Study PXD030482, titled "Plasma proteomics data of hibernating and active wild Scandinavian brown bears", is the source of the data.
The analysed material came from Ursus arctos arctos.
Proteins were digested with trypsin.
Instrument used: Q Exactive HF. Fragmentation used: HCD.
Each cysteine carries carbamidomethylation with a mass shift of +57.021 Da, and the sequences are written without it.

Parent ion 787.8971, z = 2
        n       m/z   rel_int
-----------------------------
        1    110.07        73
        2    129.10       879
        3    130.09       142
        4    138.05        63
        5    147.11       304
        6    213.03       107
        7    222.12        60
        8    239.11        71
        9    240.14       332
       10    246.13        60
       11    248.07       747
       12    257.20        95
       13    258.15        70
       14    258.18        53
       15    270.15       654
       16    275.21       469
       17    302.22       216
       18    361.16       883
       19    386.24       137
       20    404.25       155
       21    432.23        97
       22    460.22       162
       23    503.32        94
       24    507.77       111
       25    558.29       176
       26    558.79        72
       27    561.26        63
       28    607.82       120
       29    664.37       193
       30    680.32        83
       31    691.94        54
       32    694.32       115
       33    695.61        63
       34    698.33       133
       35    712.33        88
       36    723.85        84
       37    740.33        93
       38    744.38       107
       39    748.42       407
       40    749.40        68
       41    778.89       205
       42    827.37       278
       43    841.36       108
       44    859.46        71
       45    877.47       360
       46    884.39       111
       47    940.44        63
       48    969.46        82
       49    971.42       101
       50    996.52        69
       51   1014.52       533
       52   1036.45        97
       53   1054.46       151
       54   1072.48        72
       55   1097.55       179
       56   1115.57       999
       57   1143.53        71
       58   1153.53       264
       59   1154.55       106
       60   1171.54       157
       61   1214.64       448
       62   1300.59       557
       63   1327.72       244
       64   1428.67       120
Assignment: SCLVTHEGSTVEKK
Conf.: 0.99
Modified residues: only the fixed ones | Molecular formula: C65H111N19O24S | Theoretical neutral mass: 1573.7770 Da | Share of listed intensity explained: 82% | Cleavages seen: 13 of 13 | Measured neutral mass: 1573.780 Da | Termini: one end was not made by the enzyme | Order not shown by the fragments: none
Interpreted peaks:
mz,ion
110.07,immonium H
129.10,y1-18
130.09,y1-17
147.11,y1
239.11,internal TH
240.14,internal EK-18
248.07,b2
257.20,y2-18
258.15,internal EK
258.18,y2-17
275.21,y2
361.16,b3
386.24,y3-18
404.25,y3
432.23,a4
460.22,b4
503.32,y4
507.77,y9(2+)
558.29,y10(2+)
607.82,y11(2+)
664.37,y12(2+)
680.32,b6-18
698.33,b6
744.38,y13(2+)
748.42,y7
778.89,parent-18(2+)
827.37,b7
859.46,y8-18
877.47,y8
884.39,b8
971.42,b9
996.52,y9-18
1014.52,y9
1054.46,b10-18
1072.48,b10
1097.55,y10-18
1115.57,y10
1153.53,b11-18
1171.54,b11
1214.64,y11
1300.59,b12
1327.72,y12
1428.67,b13